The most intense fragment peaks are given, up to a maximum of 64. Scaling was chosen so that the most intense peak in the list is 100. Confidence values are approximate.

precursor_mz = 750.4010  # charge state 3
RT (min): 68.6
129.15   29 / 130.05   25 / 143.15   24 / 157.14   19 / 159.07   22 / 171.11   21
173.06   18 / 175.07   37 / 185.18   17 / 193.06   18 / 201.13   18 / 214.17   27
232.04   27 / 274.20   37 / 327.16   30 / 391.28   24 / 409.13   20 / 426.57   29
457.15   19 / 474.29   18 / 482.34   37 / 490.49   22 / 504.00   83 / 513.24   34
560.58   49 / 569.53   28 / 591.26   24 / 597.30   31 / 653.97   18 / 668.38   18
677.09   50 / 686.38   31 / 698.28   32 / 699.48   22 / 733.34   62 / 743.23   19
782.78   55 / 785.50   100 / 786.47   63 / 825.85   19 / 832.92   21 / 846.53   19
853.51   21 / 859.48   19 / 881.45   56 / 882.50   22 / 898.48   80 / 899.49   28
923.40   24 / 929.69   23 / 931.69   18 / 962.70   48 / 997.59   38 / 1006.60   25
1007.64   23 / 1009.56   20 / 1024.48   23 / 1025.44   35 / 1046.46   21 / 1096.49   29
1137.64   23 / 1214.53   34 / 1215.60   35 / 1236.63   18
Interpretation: AAAISVDRDDAEHLVVIAEVR
Probability correct: 99%
Also possible: none found
PTMs: none
Molecular formula: C96H161N29O33
Explained intensity: 39%
From protein: Fatty-acid-CoA ligase FadD23 (MSMEI_4614, I7GE05)
Location: 486-506
Organism: Mycolicibacterium smegmatis
Precursor neutral mass: 2248.181 Da
Explained peaks: 143.15 (b2), 157.14 (y1-H2O), 175.07 (y1), 214.17 (b3), 274.20 (y2), 327.16 (b4), 474.29 (y4), 513.24 (b6), 668.38 (y6-H2O), 686.38 (y6), 733.34 (y13 2+ or b14 2+), 782.78 (b15 2+), 785.50 (y7), 786.47 (y7 M+1), 881.45 (b9-H2O), 882.50 (b9-H2O M+1), 898.48 (y8), 1009.56 (y18-H2O 2+), 1214.53 (b12)

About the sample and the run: The sample was sourced from Mycolicibacterium smegmatis. Proteins were subjected to digestion with trypsin. Instrument for these spectra: Orbitrap Fusion. Fragment tolerance: 0.5 m/z.